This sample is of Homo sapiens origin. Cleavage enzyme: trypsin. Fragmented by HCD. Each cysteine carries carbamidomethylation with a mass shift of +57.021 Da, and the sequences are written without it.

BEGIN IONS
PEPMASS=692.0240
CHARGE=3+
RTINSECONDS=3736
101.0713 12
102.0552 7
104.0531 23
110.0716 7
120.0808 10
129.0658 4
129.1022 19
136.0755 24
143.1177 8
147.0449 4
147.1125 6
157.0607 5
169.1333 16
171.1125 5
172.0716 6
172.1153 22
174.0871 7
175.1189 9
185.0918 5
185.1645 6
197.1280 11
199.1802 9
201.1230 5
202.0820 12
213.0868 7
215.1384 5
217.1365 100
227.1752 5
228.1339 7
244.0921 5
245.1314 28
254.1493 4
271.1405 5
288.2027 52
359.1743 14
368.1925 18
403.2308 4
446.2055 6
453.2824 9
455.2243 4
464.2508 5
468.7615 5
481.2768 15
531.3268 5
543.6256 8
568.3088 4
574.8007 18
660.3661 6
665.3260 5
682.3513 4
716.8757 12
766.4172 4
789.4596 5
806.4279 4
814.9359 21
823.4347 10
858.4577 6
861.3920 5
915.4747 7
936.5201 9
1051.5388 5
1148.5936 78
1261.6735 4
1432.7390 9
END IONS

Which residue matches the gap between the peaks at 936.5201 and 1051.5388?
Gap 115.0187: aspartate (D), residue mass 115.0269.

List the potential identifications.
MINSPVGNIPDIYEKDLR
Probability correct: 99%
Next best: none found

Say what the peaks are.
217.1365: a2 | 1148.5936: y9 | 288.2027: y2 | 245.1314: b2 | 136.0755: imm. Y | 104.0531: imm. M | 814.9359: y14++ | 368.1925: int. PVGN | 574.8007: y9++ | 169.1333: int. PV-CO | 481.2768: int. PVGNI | 359.1743: b3 | 202.0820: int. NS | 716.8757: y12++ | 197.1280: int. PV | 823.4347: y6 | 936.5201: y7 | 1432.7390: y12 | 175.1189: y1 | 228.1339: int. IN | 102.0552: imm. E | 174.0871: int. NS-CO | 915.4747: y16++ | 213.0868: int. PD | 858.4577: y15++ | 660.3661: y5 | 172.0716: int. GN | 446.2055: b4 | 531.3268: y4 | 1051.5388: y8 | 271.1405: int. VGN | 185.0918: int. SP | 468.7615: y7++ | 1261.6735: y10 | 403.2308: y3 | 254.1493: int. PVG | 766.4172: y13++ | 806.4279: y14-NH3++